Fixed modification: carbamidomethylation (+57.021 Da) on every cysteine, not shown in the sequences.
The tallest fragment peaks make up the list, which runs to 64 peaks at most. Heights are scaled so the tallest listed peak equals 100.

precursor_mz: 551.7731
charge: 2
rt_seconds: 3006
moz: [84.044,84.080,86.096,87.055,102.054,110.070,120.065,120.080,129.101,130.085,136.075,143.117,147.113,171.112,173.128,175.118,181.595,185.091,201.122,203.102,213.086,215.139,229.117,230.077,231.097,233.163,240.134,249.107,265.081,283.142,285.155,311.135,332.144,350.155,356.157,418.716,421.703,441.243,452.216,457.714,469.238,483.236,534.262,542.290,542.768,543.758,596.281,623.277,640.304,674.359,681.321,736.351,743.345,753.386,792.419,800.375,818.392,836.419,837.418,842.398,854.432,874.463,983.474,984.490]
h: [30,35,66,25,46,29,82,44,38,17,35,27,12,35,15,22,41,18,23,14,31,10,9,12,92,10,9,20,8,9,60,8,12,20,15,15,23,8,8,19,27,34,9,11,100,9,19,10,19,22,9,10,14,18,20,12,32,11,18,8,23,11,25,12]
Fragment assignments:
* 120.065 = y1
* 249.107 = y2
* 350.155 = y3
* 818.392 = y8
* 171.112 = b2
* 285.155 = b3
* 469.238 = b5
* 640.304 = b7
* 753.386 = b8
* 854.432 = b9
* 983.474 = b10
* 102.054 = y1-H2O
* 231.097 = y2-H2O
* 332.144 = y3-H2O
* 800.375 = y8-H2O
* 452.216 = b5-NH3
* 623.277 = b7-NH3
* 836.419 = b9-H2O
* 143.117 = a2
* 441.243 = a5
* 542.768 = precursor-H2O++
* 185.091 = PS internal
* 215.139 = LT internal
* 356.157 = NPSG internal
* 84.044 = E-H2O immonium
* 86.096 = L/I immonium
* 87.055 = N immonium
Shortlist:
#1 VANPSGNLTET | 0.99
PTMs: none | Chemical formula: C45H75N13O19 | Calculated mass: 1101.5302 Da | Mass error: +1.3 ppm | Matched intensity: 56% | Source protein: Filamin-A (FLNA, P21333) | Protein positions: 1297-1307 | Precursor neutral mass: 1101.532 Da | Termini: one end was not made by the enzyme

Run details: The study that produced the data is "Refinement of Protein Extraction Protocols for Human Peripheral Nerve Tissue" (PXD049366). Sample: Homo sapiens. Sample details: material: sural nerve tissue, fresh frozen; extract: RIPA buffer then 8 M urea, Bullet Blender; dose: 4700 µg tissue. The enzyme used for digestion was trypsin. Spectra from Orbitrap Eclipse, fragmentation method HCD.